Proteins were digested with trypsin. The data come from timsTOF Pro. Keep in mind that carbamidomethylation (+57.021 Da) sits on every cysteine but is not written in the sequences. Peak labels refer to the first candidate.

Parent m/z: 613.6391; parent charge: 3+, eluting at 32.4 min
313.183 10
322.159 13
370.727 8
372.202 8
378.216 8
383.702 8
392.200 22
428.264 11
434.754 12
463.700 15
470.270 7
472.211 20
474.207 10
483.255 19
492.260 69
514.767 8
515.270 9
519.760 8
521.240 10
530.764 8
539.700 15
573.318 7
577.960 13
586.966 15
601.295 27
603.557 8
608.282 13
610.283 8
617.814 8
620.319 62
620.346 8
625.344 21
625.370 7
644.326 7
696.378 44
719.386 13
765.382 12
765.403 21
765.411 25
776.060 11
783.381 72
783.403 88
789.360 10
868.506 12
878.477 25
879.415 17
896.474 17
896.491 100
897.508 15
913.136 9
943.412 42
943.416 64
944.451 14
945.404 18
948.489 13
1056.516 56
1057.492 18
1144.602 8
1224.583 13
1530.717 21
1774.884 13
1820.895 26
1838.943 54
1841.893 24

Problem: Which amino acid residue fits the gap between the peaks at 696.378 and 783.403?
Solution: The two peaks differ by 87.025; this matches serine (S), residue mass 87.032.

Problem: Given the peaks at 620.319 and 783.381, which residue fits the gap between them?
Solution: Gap: 163.062 | Match: tyrosine (Y) | Residue mass: 163.063

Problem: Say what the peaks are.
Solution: 322.159 [y2], 372.202 [b3], 383.702 [b8-17^2+], 392.200 [y6^2+], 428.264 [y4-64], 463.700 [y7-17^2+], 472.211 [y7^2+], 492.260 [y4], 519.760 [b10-18^2+], 601.295 [b11-18^2+], 620.319 [y5], 625.344 [b6], 696.378 [b7], 719.386 [y6-64], 765.403 [b8-18], 783.381 [y6], 783.403 [b8], 868.506 [a9], 878.477 [b9-18], 879.415 [y7-64], 896.491 [b9], 943.412 [y7], 1056.516 [b10]

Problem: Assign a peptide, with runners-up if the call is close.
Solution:
  NTRGPVASICYQGLM[Oxidation]R (99%)

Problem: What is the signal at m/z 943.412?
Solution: m/z 943.412 corresponds to y7, i.e. the last 7 residues (CYQGLMR), charge 1+.

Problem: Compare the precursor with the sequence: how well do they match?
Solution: Calculated m/z 613.6382 implies an error of +1.5 ppm.

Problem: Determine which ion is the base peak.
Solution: m/z 896.491, ion b9, the first 9 residues (NTRGPVASI), charge 1+.

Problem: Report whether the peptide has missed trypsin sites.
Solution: Uncut after R3; total 1.